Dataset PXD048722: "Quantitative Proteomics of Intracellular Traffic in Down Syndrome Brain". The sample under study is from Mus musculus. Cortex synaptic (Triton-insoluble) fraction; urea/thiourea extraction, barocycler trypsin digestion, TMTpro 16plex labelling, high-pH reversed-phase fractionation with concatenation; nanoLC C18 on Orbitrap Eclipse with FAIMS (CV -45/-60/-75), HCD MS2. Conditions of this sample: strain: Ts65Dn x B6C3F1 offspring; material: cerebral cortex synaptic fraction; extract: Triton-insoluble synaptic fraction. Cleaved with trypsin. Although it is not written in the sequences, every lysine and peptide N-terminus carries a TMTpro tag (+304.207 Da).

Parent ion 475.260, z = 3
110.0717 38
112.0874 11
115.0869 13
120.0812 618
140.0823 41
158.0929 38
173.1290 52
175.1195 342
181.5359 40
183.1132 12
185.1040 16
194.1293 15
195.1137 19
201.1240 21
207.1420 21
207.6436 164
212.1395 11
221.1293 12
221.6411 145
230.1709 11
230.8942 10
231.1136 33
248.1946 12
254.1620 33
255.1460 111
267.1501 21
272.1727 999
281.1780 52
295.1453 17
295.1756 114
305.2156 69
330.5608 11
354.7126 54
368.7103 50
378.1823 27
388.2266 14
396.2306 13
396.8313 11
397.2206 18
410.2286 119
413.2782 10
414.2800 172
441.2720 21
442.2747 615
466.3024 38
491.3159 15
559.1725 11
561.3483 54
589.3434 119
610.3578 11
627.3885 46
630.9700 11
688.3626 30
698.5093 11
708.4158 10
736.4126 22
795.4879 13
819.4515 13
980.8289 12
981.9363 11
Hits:
  HFFTVTDPR, fairly confident
Molecular formula: C60[13C]7H99N15[15N]2O17
Intensity explained: 82%
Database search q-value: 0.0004
Fragment matches: 272.1727 -> y2+, 120.0812 -> F immonium, 442.2747 -> b1+, 175.1195 -> y1+, 414.2800 -> a1+, 221.6411 -> b1++, 410.2286 -> b4-H2O++, 589.3434 -> b2+, 295.1756 -> b2++, 255.1460 -> y2-NH3+, 305.2156 -> cleaved tag, 561.3483 -> a2+, 173.1290 -> internal-TV-CO, 368.7103 -> b3++, 110.0717 -> H immonium, 158.0929 -> y1-NH3+, 254.1620 -> y2-H2O+, 688.3626 -> y6+, 736.4126 -> b3+, 267.1501 -> internal-FF-CO, 201.1240 -> internal-TV, 295.1453 -> internal-FF, 819.4515 -> b4-H2O+, 183.1132 -> internal-TV-H2O, 112.0874 -> R-NH3 immonium, 708.4158 -> a3+